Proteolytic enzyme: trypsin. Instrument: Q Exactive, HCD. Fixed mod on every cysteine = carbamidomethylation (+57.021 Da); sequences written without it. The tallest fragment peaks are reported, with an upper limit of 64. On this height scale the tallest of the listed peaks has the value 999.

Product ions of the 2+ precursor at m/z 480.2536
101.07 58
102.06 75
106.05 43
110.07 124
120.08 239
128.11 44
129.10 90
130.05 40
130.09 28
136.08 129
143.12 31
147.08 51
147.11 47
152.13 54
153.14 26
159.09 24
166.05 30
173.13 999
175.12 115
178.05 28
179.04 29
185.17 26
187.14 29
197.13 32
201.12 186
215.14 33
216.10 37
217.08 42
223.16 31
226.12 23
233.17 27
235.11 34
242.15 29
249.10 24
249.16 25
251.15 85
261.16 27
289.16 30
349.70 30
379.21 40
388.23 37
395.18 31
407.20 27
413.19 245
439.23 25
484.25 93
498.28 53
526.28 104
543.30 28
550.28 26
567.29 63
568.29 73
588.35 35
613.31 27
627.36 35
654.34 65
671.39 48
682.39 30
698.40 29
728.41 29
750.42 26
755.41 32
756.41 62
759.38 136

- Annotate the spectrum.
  [(173.13, "a2"), (413.19, "int FQH"), (120.08, "Imm-F"), (201.12, "b2"), (759.38, "y6"), (110.07, "Imm-H"), (526.28, "int IFQH"), (484.25, "y4"), (251.15, "int HI"), (101.07, "Imm-Q"), (106.05, "y1"), (217.08, "y2-17"), (379.21, "int QHI"), (216.10, "y2-18"), (223.16, "int HI-28"), (242.15, "int IQ"), (613.31, "b5"), (261.16, "int IF"), (233.17, "int IF-28")]

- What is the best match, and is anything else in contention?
  SIFQHIQS - very likely, 90%

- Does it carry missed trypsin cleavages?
  No missed cleavages.

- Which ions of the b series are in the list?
  b2 and b5.